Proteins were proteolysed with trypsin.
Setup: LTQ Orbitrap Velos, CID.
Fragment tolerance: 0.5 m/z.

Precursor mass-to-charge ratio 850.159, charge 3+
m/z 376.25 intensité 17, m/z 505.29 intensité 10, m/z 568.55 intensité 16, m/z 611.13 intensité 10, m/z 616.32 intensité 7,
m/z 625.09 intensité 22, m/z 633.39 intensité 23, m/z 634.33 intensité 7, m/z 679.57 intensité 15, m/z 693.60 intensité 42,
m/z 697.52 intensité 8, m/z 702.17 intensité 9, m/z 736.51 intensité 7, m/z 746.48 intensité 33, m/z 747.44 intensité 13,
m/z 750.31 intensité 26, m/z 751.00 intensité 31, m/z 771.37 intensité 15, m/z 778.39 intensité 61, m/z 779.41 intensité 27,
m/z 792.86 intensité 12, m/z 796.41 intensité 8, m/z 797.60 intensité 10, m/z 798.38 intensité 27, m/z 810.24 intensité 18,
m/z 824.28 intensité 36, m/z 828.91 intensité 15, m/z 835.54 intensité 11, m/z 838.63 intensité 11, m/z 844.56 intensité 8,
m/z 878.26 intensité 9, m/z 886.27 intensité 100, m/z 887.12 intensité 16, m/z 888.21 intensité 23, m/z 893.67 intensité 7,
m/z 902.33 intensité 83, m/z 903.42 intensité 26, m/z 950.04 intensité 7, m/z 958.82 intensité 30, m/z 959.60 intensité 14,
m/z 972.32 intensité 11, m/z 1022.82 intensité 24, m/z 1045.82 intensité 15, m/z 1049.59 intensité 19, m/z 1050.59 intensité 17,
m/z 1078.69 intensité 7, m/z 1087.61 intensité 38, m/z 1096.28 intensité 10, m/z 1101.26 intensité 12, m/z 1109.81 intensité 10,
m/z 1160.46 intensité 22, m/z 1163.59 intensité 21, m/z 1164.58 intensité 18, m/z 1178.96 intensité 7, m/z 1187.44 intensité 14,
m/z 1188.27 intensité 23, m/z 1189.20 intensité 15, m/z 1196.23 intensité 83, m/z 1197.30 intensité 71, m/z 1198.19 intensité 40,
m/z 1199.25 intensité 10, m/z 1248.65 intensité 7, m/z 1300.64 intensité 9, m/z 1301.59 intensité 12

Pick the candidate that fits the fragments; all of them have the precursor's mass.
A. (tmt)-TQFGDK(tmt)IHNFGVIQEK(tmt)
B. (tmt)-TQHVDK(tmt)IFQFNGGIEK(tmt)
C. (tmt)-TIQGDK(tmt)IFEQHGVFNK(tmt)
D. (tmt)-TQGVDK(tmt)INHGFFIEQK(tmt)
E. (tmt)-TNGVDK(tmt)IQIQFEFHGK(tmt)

The answer is (tmt)-TQFGDK(tmt)IHNFGVIQEK(tmt), option A.

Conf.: almost certain, 99%
Fragment assignments: 376.25 = y1, 505.29 = y2, 633.39 = y3, 746.48 = y4, 1049.59 = y7, 1163.59 = y8, 1300.64 = y9, 886.27 = y11 2+, 972.32 = y13 2+, 1045.82 = y14 2+, 1109.81 = y15 2+, 778.39 = b5, 1248.65 = b7, 625.09 = b7 2+, 693.60 = b8 2+, 824.28 = b10 2+, 902.33 = b12 2+, 958.82 = b13 2+, 1022.82 = b14 2+, 616.32 = y3-NH3, 750.31 = b9 2+ or a5, 634.33 = y3 13C, 747.44 = y4 13C, 779.41 = b5 13C, 1164.58 = y8 13C